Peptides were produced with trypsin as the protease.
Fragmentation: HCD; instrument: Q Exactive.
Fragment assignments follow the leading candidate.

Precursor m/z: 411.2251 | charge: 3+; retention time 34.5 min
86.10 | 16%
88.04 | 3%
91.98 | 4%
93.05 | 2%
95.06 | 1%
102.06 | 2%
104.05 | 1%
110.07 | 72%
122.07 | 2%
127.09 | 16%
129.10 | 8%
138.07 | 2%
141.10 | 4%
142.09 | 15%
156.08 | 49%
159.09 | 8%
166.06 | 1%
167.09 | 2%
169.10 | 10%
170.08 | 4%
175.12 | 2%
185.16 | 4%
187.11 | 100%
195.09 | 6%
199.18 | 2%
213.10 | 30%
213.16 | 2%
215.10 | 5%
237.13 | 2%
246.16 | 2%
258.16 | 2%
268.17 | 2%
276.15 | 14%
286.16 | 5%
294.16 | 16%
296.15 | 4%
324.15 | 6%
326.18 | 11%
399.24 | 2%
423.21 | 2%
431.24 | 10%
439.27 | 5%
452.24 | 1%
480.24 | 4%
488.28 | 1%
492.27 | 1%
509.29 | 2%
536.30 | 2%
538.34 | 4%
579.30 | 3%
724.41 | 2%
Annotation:
  156.08 y1 +H
  213.10 y2 +G
  326.18 y3 +L
  439.27 y4 +I
  538.34 y5 +V
  724.41 y6 +W
  431.24 y7(2+) +H
  509.29 y9(2+) +GV
  215.10 b2 +DV
  138.07 y1-18
  195.09 y2-18
  88.04 a1
  187.11 a2
  185.16 internal VI-28
  213.16 internal VI
  237.13 internal VH
  258.16 internal WV-28
  286.16 internal WV
  294.16 internal GVH
  296.15 internal HW-28
  324.15 internal HW
  399.24 internal WVI
  423.21 internal VHW
  480.24 internal GVHW
  536.30 internal HWVI
  86.10 immonium L/I
  110.07 immonium H
  159.09 immonium W
Interpretation: DVGVHWVILGH (firm, 99%)
Mass error: +2.1 ppm | Intensity explained: 79% | Bond coverage: 8 of 10